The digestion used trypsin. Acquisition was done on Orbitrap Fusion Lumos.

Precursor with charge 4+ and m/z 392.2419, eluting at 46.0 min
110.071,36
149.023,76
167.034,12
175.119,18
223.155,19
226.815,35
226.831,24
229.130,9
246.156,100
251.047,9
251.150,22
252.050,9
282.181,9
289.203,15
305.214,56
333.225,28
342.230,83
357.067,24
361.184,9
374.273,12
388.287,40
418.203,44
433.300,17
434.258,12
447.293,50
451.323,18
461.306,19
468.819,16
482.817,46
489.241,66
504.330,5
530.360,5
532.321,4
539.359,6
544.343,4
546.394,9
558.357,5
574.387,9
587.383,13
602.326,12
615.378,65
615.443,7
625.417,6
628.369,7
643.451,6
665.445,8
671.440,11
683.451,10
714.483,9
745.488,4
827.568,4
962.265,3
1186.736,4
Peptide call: HLK[TMTpro]PIALAGDAR - 99%
Elemental formula: C64[13C]7H121N19[15N]2O18 | Precursor error: +0.7 ppm | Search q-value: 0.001
Peak annotations:
110.071,Imm-H
175.119,y1
223.155,a2
229.130,y2-NH3
246.156,y2
251.150,b2
282.181,int. PIA
305.214,tag ion
333.225,b3-H2O++
342.230,b3++
361.184,y3
418.203,y4
447.293,b5++
482.817,b6++
489.241,y5
530.360,int. K[TMTpro]P
539.359,b7++
546.394,int. LK[TMTpro]
602.326,y6
665.445,b3-H2O
683.451,b3
714.483,int. K[TMTpro]PIA